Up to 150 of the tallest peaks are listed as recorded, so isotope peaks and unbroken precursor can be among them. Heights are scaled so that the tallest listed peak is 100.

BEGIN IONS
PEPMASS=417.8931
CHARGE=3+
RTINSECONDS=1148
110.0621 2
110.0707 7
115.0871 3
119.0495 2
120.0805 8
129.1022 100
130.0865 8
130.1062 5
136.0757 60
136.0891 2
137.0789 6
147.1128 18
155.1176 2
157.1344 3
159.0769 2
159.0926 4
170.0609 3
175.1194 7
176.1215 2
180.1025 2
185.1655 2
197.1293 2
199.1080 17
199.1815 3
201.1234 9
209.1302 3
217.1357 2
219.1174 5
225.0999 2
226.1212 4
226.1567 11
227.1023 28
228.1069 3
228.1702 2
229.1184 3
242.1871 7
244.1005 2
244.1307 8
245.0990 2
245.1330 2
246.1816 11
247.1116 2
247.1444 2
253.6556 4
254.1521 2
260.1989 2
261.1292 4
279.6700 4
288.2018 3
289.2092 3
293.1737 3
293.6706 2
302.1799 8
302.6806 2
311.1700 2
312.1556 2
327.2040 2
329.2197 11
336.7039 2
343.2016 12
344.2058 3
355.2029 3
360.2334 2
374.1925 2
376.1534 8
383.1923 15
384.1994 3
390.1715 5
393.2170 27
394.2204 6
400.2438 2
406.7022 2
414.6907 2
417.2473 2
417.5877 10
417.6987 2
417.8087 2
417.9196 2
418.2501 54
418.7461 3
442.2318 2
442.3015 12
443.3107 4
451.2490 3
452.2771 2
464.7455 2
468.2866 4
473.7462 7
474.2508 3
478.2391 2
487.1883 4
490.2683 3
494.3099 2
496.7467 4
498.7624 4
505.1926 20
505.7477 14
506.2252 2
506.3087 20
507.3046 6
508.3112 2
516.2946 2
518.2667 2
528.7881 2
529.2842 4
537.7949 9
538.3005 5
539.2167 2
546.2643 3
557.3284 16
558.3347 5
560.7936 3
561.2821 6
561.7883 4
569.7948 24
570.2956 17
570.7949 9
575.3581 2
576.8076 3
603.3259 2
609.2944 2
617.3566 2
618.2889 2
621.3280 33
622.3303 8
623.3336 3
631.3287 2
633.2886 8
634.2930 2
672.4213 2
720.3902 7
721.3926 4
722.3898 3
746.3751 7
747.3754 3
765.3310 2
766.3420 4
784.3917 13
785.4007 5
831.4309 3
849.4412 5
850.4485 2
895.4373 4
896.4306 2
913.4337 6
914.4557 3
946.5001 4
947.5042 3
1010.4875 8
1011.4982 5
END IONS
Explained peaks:
  147.1128 y1 +K
  246.1816 y2 +V
  393.2170 y3 +M[Oxidation]
  253.6556 y4++ +I
  621.3280 y5 +D
  311.1700 y5++
  784.3917 y6 +Y
  913.4337 y7 +E
  1010.4875 y8 +P
  505.7477 y8++
  569.7948 y9++ +K
  242.1871 b2 +LK
  468.2866 b4 +PE
  746.3751 b6 +YD
  129.1022 y1-H2O
  130.0865 y1-NH3
  228.1702 y2-H2O
  329.2197 y3-CH4SO
  442.3015 y4-CH4SO
  557.3284 y5-CH4SO
  720.3902 y6-CH4SO
  849.4412 y7-CH4SO
  473.7462 y8-CH4SO++
  496.7467 y8-H2O++
  537.7949 y9-CH4SO++
  560.7936 y9-H2O++
  561.2821 y9-NH3++
  376.1534 internal DIM[Oxidation]
  505.1926 internal PEYD
  539.2167 internal YDIM[Oxidation]
  136.0757 Y immonium
  130.1062 y1-H2O M+1
  137.0789 Y immonium M+1
  394.2204 y3 M+1
  474.2508 y8-CH4SO++ M+1
  538.3005 y9-CH4SO++ M+1
  558.3347 y5-CH4SO M+1
  561.7883 y9-NH3++ M+1
  570.2956 y9++ M+1
  570.7949 y9++ M+2
  622.3303 y5 M+1
  623.3336 y5 M+2
  721.3926 y6-CH4SO M+1
  722.3898 y6-CH4SO M+2
  747.3754 b6 M+1
  785.4007 y6 M+1
  850.4485 y7-CH4SO M+1
  1011.4982 y8 M+1
Best hit: LKPEYDIM[Oxidation]VK (0.99)
Elemental formula: C57H94N12O17S
Precursor error: -0.5 ppm
Intensity explained: 55%
Bond coverage: 9 of 9
Measured neutral mass: 1250.657 Da

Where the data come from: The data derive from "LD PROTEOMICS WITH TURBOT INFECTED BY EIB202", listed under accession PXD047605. The biological material was derived from Scophthalmus maximus. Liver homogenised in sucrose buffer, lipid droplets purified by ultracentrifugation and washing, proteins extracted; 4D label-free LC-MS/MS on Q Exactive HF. Recorded for this sample: material: liver lipid droplets; time: 48 hours post-injection; treatment: PBS injection (control). The digestion used trypsin. These are HCD spectra acquired on Q Exactive HF.